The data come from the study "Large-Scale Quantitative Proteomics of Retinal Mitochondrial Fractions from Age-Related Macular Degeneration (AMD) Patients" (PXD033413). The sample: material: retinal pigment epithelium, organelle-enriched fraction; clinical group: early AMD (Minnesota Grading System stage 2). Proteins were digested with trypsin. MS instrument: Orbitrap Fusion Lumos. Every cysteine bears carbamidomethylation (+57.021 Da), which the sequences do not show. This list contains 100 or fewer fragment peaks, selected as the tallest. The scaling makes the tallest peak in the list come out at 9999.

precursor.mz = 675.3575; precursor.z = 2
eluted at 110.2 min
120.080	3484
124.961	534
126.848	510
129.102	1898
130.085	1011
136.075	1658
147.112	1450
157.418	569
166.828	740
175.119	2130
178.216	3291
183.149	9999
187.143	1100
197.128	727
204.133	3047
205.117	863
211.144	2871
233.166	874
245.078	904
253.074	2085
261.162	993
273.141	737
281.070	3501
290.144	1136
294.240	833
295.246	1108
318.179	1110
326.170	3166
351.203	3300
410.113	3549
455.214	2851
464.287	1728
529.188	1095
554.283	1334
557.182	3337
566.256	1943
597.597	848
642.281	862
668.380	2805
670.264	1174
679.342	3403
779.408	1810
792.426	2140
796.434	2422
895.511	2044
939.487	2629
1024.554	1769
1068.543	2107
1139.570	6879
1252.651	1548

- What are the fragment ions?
  immonium F at 120.080 | y1-H2O at 129.102 | y1-NH3 at 130.085 | y1 at 147.112 | a2 at 183.149 | y2 at 204.133 | b2 at 211.144 | internal-FL-CO at 233.166 | internal-DE at 245.078 | internal-FL at 261.162 | internal-GFL at 318.179 | b3 at 326.170 | y3 at 351.203 | b4 at 455.214 | y4 at 464.287 | b5 at 554.283 | y6 at 668.380 | y7-NH3 at 779.408 | y7 at 796.434 | y8 at 895.511 | y9 at 1024.554 | y10 at 1139.570 | y11 at 1252.651

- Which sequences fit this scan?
  PIDEVQGFLFGK [secure]

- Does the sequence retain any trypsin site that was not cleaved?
  The peptide contains none.

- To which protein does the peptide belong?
  UDP-glucose:glycoprotein glucosyltransferase 1 (UGGT1, Q9NYU2), residues 278 to 289.